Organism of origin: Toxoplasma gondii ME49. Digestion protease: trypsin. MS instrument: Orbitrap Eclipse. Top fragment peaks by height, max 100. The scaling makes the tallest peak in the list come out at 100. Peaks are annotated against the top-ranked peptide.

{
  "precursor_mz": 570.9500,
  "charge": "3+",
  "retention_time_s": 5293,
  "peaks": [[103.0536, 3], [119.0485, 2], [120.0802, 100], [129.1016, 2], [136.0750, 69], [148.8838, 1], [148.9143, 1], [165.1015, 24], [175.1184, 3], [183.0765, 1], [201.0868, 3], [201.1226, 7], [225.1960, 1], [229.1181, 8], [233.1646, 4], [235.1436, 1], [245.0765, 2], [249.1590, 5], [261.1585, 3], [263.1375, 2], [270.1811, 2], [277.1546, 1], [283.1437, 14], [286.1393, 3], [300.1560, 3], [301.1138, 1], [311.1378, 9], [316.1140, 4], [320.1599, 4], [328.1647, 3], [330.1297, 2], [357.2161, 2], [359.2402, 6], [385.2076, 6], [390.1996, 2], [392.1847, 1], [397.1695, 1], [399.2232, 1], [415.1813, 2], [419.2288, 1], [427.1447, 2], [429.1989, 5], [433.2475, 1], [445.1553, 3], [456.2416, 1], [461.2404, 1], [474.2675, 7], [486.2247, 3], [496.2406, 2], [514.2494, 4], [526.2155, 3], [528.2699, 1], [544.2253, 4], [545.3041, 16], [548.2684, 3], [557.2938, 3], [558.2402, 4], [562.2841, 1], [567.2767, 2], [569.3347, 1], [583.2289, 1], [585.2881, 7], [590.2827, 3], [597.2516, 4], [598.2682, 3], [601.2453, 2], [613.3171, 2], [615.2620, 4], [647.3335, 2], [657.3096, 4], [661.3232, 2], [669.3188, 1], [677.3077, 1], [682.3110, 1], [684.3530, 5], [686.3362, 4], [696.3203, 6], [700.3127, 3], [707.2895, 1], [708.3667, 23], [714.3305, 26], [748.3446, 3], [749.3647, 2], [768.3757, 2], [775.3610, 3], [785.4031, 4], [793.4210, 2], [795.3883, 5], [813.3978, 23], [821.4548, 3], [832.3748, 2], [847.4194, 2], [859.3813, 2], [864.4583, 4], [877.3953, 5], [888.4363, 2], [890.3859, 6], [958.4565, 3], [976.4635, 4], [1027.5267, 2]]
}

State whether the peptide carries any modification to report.
No modification to report.

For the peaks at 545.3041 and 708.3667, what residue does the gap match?
The residue mass of tyrosine (Y) is 163.0633, which matches the gap of 163.0626.

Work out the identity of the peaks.
120.0802 = immonium F, 136.0750 = immonium Y, 175.1184 = y1, 183.0765 = internal EA-H2O, 201.0868 = internal EA, 201.1226 = internal DL-CO, 229.1181 = internal DL, 233.1646 = a2, 249.1590 = internal LY-CO, 261.1585 = b2, 277.1546 = internal LY, 300.1560 = internal ADI, 301.1138 = internal AND, 330.1297 = internal EAE, 359.2402 = y3, 390.1996 = b3, 392.1847 = internal DLY, 433.2475 = a4, 461.2404 = b4, 474.2675 = y4, 528.2699 = y5-NH3, 545.3041 = y5, 562.2841 = a5, 590.2827 = b5, 661.3232 = b6, 708.3667 = y6, 775.3610 = b7, 821.4548 = y7, 890.3859 = b8

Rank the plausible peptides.
1. LFEAEANDLYADIAR 0.99

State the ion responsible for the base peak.
m/z 120.0802: immonium F, the immonium ion of phenylalanine.

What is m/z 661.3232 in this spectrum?
m/z 661.3232 corresponds to b6, i.e. the first 6 residues (LFEAEA), charge 1+.

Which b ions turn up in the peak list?
b2, b3, b4, b5, b6, b7 and b8.